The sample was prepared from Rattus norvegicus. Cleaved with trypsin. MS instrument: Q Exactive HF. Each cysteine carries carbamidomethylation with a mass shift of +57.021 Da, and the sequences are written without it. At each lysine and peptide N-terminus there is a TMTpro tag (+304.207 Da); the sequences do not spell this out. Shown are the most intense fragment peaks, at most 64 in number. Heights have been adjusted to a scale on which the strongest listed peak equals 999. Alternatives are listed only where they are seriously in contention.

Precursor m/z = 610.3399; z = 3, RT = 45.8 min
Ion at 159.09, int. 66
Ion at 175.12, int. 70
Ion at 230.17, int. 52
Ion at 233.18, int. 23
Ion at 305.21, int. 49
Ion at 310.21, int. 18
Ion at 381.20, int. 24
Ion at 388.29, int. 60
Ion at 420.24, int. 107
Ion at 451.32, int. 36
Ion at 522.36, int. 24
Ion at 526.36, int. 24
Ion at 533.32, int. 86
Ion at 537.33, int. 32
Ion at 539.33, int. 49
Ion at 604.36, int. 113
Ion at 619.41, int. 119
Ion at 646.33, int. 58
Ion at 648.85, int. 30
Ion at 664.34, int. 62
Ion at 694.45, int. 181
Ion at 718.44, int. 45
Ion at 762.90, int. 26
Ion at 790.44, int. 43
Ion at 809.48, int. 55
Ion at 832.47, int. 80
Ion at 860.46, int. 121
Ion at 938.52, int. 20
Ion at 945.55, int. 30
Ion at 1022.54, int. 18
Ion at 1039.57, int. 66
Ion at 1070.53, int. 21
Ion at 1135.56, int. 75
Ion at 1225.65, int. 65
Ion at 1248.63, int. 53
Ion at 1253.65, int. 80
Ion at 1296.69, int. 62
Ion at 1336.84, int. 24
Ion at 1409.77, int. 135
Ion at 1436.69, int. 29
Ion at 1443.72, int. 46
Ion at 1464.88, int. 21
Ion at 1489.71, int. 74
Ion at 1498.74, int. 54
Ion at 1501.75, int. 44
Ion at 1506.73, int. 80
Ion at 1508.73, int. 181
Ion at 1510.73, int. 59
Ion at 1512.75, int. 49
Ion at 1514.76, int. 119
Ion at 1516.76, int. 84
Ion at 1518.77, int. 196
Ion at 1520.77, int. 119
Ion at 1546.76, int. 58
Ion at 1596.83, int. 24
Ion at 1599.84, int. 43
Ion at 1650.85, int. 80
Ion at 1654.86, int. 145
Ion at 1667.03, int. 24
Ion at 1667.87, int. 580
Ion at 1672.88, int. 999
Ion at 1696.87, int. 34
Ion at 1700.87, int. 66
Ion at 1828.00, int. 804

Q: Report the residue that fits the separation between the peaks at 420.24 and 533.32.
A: Between the peaks lies a gap of 113.08, matching leucine or isoleucine (L/I), for which the residue mass is 113.08.

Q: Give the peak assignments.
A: {"y1": 175.12, "y3": 694.45, "y4": 809.48, "y5": 938.52, "y6": 1039.57, "y7": 1225.65, "y8": 1296.69, "y8^2": 648.85, "y9": 1409.77, "b1": 420.24, "b2": 533.32, "b3": 604.36, "b4": 790.44, "b7": 1135.56, "y6-17": 1022.54, "immonium W": 159.09, "tag ion": 305.21}

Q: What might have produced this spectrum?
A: DIAWTEDSKR (confidence 0.99)